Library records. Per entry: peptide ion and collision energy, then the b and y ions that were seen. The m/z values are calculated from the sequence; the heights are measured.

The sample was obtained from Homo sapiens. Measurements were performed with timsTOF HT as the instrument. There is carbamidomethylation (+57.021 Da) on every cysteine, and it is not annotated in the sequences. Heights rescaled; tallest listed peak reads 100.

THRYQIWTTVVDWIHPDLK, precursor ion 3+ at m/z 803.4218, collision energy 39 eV
<pre>
(260.197,44) (y2)
(395.215,39) (b3)
(400.214,57) (b6++)
(454.753,33) (y7++)
(472.277,33) (y4)
(493.254,29) (b7++)
(543.778,41) (b8++)
(558.278,22) (b4)
(594.301,100) (b9++)
(609.336,25) (y5)
(643.836,33) (b10++)
(686.337,20) (b5)
(693.370,26) (b11++)
(722.420,23) (y6)
(750.883,35) (b12++)
(799.421,24) (b6)
(805.422,16) (y13++)
(900.465,32) (b14++)
(908.499,46) (y7)
(968.995,38) (b15++)
(985.500,17) (b7)
(1023.526,22) (y8)
(1075.034,58) (b17++)
(1122.594,20) (y9)
(1131.576,19) (b18++)
(1187.596,19) (b9)
(1286.664,37) (b10)
(1322.710,29) (y11)
</pre>

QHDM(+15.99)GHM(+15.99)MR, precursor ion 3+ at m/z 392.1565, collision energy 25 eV
<pre>
(306.159,68) (y2)
(324.141,73) (y5++)
(453.195,75) (y3)
(523.702,100) (y8++)
(590.254,68) (y4)
(647.275,44) (y5)
</pre>

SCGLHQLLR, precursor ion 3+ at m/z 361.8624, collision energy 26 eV
<pre>
(248.070,26) (b2)
(288.203,39) (y2)
(333.706,72) (y5++)
(390.248,52) (y6++)
(401.287,35) (y3)
(418.759,32) (y7++)
(529.346,43) (y4)
(666.405,100) (y5)
(836.510,43) (y7)
</pre>

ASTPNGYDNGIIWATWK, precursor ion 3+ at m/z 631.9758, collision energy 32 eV
<pre>
(333.192,50) (y2)
(402.724,45) (y6++)
(434.240,50) (y3)
(505.277,64) (y4)
(691.356,100) (y5)
(804.440,27) (y6)
(806.332,31) (b8)
(974.546,17) (y8)
(977.396,26) (b10)
(1090.480,25) (b11)
</pre>

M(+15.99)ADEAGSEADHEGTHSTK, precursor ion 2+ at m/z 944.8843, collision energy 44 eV
<pre>
(334.107,88) (b3)
(335.193,69) (y3)
(463.149,43) (b4)
(472.251,48) (y4)
(534.186,48) (b5)
(573.299,33) (y5)
(591.208,100) (b6)
(630.321,52) (y6)
(759.363,56) (y7)
(807.283,36) (b8)
(878.320,75) (b9)
(896.422,86) (y8)
(993.347,97) (b10)
(1011.449,36) (y9)
(1082.486,50) (y10)
(1130.406,26) (b11)
(1211.529,35) (y11)
(1259.448,23) (b12)
(1298.561,66) (y12)
(1316.470,56) (b13)
(1355.582,31) (y13)
(1417.517,32) (b14)
(1426.619,33) (y14)
(1555.662,25) (y15)
(1670.689,21) (y16)
</pre>

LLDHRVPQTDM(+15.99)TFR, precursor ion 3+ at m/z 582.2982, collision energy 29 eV
<pre>
(227.175,36) (b2)
(318.185,41) (b5++)
(480.275,36) (b8++)
(570.270,24) (y4)
(633.817,19) (y10++)
(685.297,26) (y5)
(702.346,59) (y11++)
(734.431,39) (b6)
(759.860,67) (y12++)
(786.345,43) (y6)
(816.402,100) (y13++)
(914.404,20) (y7)
(1011.456,26) (y8)
</pre>